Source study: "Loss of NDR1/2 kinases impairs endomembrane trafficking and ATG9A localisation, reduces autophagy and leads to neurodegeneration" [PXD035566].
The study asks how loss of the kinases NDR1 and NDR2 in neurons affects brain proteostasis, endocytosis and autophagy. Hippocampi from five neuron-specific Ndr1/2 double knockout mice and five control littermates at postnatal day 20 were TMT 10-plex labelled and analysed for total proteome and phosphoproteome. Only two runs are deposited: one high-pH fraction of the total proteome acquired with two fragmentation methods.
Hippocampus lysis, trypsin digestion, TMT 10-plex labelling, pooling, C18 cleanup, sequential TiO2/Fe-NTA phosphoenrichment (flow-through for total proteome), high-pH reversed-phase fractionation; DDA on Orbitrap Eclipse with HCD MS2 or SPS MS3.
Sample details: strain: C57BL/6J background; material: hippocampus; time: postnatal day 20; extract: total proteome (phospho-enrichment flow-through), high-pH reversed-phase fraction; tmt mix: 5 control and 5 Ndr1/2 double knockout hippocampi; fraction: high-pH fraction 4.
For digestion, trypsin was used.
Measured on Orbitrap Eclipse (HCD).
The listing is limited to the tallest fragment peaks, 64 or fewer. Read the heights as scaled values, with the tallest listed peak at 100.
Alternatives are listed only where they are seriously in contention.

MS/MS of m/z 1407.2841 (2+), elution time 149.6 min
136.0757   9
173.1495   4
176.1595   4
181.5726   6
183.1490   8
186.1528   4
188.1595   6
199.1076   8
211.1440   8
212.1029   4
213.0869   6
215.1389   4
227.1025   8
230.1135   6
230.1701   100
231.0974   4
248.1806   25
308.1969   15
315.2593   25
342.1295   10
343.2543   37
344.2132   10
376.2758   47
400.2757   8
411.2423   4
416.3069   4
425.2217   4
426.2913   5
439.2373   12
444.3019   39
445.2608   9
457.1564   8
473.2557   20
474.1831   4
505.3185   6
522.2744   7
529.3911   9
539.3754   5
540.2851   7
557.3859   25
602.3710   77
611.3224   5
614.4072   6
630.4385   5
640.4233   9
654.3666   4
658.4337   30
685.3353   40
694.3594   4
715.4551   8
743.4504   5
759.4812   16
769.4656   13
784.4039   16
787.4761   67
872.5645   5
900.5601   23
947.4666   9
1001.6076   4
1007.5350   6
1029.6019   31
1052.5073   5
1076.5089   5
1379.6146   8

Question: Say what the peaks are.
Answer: 183.1490: internal-PL-CO, 199.1076: internal-EP-CO, 211.1440: internal-PL, 212.1029: internal-TQ-H2O, 213.0869: internal-TE-H2O, 215.1389: internal-TL, 227.1025: internal-EP, 230.1135: internal-TQ, 230.1701: intact tag, 231.0974: internal-TE, 308.1969: internal-PPL, 315.2593: a1, 343.2543: b1, 376.2758: y1, 416.3069: a2, 426.2913: b2-H2O, 439.2373: internal-PPLM, 444.3019: b2, 505.3185: y2, 529.3911: a3, 539.3754: b3-H2O, 540.2851: internal-PPLMT, 557.3859: b3, 602.3710: y3, 611.3224: internal-PPLMTA, 630.4385: a4, 640.4233: b4-H2O, 658.4337: b4, 715.4551: y4, 759.4812: a5, 769.4656: b5-H2O, 787.4761: b5, 872.5645: a6, 900.5601: b6, 1001.6076: a7, 1029.6019: b7

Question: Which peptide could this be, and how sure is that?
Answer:
  [TMT6plex]-ITLTEIEPPLMTATQETIPEK[TMT6plex] (high, 99%)